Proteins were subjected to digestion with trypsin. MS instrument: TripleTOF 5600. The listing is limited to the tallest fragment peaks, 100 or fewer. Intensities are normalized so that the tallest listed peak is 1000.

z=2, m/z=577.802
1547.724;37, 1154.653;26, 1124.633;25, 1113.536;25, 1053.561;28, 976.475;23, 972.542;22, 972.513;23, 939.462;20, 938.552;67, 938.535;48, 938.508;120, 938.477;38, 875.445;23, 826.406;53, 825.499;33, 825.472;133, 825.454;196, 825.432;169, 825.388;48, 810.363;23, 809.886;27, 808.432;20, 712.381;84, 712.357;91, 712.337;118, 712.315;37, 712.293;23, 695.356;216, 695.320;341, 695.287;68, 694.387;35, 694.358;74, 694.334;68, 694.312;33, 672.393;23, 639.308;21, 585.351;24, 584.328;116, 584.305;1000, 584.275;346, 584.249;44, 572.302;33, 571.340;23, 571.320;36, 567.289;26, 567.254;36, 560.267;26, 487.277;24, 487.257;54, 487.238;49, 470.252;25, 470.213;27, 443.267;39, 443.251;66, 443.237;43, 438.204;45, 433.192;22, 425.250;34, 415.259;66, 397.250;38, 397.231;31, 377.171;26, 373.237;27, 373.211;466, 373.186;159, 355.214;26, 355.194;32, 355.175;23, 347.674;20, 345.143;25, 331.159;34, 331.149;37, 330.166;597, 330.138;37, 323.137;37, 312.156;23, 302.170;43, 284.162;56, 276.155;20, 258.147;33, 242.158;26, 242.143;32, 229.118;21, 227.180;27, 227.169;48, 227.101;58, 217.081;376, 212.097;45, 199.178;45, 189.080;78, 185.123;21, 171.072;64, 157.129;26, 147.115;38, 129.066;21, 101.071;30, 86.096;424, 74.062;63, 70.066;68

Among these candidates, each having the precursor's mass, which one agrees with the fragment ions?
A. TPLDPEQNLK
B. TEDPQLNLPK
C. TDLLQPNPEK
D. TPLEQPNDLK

Option C: TDLLQPNPEK.

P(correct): 0.99
What each peak is: 584.31 y5, 330.17 b3, 373.21 y3, 86.10 immonium L/I, 217.08 b2, 695.32 y6-NH3, 825.45 y7, 712.36 y6, 694.36 y6-H2O, 70.07 immonium P, 443.25 b4, 415.26 a4, 74.06 a1, 227.10 int PE, 487.26 y4, 938.54 y8, 199.18 int LL-CO, 438.20 int PNPE, 302.17 a3, 147.12 y1, 571.32 b5, 425.25 b4-H2O, 258.15 y2-H2O, 355.19 y3-H2O, 101.07 immonium Q, 1053.56 y9, 227.18 int LL, 470.21 y4-NH3, 567.29 y5-NH3, 312.16 b3-H2O, 229.12 int DL, 808.43 y7-NH3, 276.16 y2, 347.67 y6-H2O++